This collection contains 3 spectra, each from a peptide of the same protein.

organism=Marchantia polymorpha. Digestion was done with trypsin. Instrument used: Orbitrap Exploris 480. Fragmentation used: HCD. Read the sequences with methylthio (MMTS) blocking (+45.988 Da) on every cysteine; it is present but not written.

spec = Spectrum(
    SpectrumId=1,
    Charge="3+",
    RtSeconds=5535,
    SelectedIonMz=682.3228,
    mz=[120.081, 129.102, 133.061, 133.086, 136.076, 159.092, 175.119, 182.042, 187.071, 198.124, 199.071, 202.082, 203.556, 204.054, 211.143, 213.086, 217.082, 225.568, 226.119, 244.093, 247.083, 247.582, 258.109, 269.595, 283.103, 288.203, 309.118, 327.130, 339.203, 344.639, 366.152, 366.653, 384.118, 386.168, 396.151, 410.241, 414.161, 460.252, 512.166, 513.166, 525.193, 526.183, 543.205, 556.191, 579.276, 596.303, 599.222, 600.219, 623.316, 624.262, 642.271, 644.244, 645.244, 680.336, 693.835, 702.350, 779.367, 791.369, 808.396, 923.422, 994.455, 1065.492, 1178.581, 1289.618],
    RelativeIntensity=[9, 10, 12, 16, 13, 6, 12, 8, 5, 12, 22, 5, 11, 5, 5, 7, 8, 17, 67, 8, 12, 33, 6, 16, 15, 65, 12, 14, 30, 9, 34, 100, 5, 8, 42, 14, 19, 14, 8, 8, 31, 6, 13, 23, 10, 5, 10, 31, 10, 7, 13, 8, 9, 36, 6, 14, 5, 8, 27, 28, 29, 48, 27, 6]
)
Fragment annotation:
175.119  y1
288.203  y2
460.252  y4
623.316  y5
680.336  y6
808.396  y7
923.422  y8
994.455  y9
1065.492  y10
1178.581  y11
702.350  y13++
213.086  b2
327.130  b3
414.161  b4
543.205  b5
642.271  b6
791.369  y7-NH3
1289.618  y12-NH3
693.835  y13-NH3++
309.118  b3-H2O
396.151  b4-H2O
525.193  b5-H2O
526.183  b5-NH3
624.262  b6-H2O
386.168  a4
187.071  internal AD
198.124  internal PQ-CO
199.071  internal SE-H2O
202.082  internal NS
217.082  internal SE
226.119  internal PQ
244.093  internal DQ
258.109  internal AAD
339.203  internal PQI
410.241  internal PQIA
596.303  internal PQIAAD
136.076  Imm-Y
Proposed sequence: (pyro)-QTNSEVPQIAADQGYGDIR - high

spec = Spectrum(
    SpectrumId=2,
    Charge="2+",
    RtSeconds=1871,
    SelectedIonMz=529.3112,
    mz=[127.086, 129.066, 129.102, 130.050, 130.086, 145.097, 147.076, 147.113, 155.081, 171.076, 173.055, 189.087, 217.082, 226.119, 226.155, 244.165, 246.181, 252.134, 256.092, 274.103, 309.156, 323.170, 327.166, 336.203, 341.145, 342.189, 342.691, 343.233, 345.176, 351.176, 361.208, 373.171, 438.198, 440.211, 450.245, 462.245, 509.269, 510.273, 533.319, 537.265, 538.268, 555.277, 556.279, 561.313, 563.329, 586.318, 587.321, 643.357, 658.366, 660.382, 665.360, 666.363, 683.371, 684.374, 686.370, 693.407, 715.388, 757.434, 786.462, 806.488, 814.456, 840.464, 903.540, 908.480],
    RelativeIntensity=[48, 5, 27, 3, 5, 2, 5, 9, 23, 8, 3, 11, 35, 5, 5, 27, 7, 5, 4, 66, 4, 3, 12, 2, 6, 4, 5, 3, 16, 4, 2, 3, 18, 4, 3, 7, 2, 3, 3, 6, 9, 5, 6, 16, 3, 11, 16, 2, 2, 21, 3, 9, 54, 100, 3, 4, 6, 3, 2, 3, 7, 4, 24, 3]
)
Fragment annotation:
147.113  y1
244.165  y2
343.233  y3
693.407  y6
806.488  y7
903.540  y8
155.081  b2
252.134  b3
715.388  b7
814.456  b8
129.102  y1-H2O
130.086  y1-NH3
226.155  y2-H2O
127.086  a2
786.462  a8
336.203  internal HVV
351.176  internal NHV
450.245  internal NHVV
462.245  internal PINH
561.313  internal PINHV
658.366  internal PPINHV
660.382  internal PINHVV
Proposed sequence: GPPINHVVPK - high
Probably mixed in: TDGVPPQDVK, charge 2, m/z 528.27; its peaks: b2 217.082, y2 246.181, b3 274.103, y3 361.208, b4 373.171, y5 586.318, y6 683.371

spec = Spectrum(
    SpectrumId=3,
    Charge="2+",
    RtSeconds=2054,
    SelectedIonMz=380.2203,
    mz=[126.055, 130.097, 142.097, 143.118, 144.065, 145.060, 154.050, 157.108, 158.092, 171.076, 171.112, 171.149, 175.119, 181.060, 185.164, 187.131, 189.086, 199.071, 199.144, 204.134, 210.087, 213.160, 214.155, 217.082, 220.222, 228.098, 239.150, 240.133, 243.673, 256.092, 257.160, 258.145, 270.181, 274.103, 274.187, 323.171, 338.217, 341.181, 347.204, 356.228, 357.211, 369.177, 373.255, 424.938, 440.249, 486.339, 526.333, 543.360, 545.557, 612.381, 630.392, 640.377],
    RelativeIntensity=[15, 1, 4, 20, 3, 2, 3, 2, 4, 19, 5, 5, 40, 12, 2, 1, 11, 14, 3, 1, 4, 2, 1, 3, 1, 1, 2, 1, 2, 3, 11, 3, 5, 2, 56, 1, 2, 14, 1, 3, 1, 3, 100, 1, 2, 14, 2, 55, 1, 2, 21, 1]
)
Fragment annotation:
175.119  y1
274.187  y2
373.255  y3
486.339  y4
243.673  y4++
543.360  y5
630.392  y6
217.082  b2
274.103  b3
157.108  y1-H2O
158.092  y1-NH3
257.160  y2-NH3
356.228  y3-NH3
526.333  y5-NH3
612.381  y6-H2O
199.071  b2-H2O
256.092  b3-H2O
369.177  b4-H2O
189.086  a2
143.118  internal GL-CO
145.060  internal SG
171.112  internal GL
171.149  internal VV-CO
185.164  internal LV-CO
199.144  internal VV
213.160  internal LV
240.133  internal SGL-H2O
258.145  internal SGL
270.181  internal GLV
357.211  internal SGLV
Proposed sequence: ESGLVVR - high

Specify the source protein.
Uncharacterized protein (AXG93_3384s1030, A0A176WEW8).

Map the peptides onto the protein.
ESGLVVR (57-63), GPPINHVVPK (390-399), QTNSEVPQIAADQGYGDIR (480-498).

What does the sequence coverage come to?
Covered residues: 36/1279 (3%).